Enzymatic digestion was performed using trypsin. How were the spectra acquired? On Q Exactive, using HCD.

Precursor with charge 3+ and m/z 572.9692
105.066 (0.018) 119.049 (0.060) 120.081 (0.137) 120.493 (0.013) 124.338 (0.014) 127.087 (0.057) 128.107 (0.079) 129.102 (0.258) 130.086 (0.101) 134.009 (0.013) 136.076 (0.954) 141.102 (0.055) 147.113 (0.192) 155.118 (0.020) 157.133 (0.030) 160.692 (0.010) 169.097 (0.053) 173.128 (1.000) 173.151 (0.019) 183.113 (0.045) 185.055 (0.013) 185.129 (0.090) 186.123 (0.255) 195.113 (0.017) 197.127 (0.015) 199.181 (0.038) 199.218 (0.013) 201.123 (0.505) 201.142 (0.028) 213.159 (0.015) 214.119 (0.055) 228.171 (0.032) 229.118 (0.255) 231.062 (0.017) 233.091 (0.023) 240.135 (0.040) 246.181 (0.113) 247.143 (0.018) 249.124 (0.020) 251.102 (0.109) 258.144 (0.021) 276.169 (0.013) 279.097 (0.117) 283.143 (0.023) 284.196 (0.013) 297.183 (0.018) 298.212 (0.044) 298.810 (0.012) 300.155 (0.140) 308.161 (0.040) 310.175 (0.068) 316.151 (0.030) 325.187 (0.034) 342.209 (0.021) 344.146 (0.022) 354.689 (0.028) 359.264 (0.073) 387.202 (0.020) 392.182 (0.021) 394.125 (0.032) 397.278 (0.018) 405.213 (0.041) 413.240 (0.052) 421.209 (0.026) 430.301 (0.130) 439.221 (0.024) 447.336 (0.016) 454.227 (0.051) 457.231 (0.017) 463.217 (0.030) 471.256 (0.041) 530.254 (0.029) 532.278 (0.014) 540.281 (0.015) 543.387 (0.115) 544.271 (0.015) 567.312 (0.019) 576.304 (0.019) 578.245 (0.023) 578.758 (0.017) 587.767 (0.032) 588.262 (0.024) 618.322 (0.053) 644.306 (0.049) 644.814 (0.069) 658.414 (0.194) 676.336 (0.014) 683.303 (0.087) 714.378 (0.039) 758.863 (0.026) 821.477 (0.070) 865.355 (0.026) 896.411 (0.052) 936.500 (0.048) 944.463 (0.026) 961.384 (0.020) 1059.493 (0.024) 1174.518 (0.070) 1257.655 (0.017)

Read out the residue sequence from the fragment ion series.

With a charge of 3+, the precursor at m/z 572.9692 amounts to 1715.886 Da as a neutral molecule.

y series, reading in from the C-terminus, initial value water plus a proton (19.018):
y1 147.113: +128.095 = K
y2 246.181: +99.068 = V
y3 359.264: +113.083 = L/I
y4 430.301: +71.037 = A
y5 543.387: +113.086 = L/I
y6 658.414: +115.027 = D
y7 821.477: +163.063 = Y
y8 936.500: +115.023 = D
Gap from the last y ion to MH+: 780.39 = residues left unassigned

b series, read from the N-terminus, starting from a proton (1.007):
b2 214.119: +213.112 = a gap consistent with G + R, or N + V
b3 342.209: +128.090 = K
b4 471.256: +129.047 = E
b5 618.322: +147.066 = F
b7 896.411: +278.089 = a gap consistent with D + Y, or F + M, or M + M(+15.99)
b8 1059.493: +163.082 = Y
b9 1174.518: +115.025 = D

From b 618.322, y 936.500 and the neutral mass: 163.08 = Y

That gives [213.112]KEFYDYDLALVK; these steps do not settle the rest. I and L are not distinguished.

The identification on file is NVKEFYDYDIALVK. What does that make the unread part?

The gap of 213.112 is NV, calculated 213.111.
The whole peptide comes to 1715.877 Da, against 1715.886 measured.

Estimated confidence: fairly confident
Labelled peaks:
- 120.081: Imm-F
- 129.102: y1-H2O
- 130.086: y1-NH3
- 136.076: Imm-Y
- 147.113: y1
- 186.123: a2
- 214.119: b2
- 228.171: y2-H2O
- 246.181: y2
- 284.196: int(ALV)
- 298.212: int(IAL)
- 300.155: int(DIA)
- 325.187: b3-NH3
- 342.209: b3
- 359.264: y3
- 387.202: int(KEF-H2O)
- 392.182: int(YDI)
- 394.125: int(DYD)
- 397.278: int(IALV)
- 405.213: int(KEF)
- 413.240: int(DIAL)
- 430.301: y4
- 454.227: b4-NH3
- 463.217: int(YDIA)
- 471.256: b4
- 543.387: y5
- 578.758: b9-H2O++
- 618.322: b5
- 644.306: b10++
- 658.414: y6
- 821.477: y7
- 896.411: b7
- 936.500: y8
- 1059.493: b8
- 1174.518: b9
Probably co-isolated: SIDLLDDTEFKEYK, 3+, precursor 572.62. Ions: b2 201.123, y2 310.175, b3 316.151, y3 439.221, y4 567.312, y5 714.378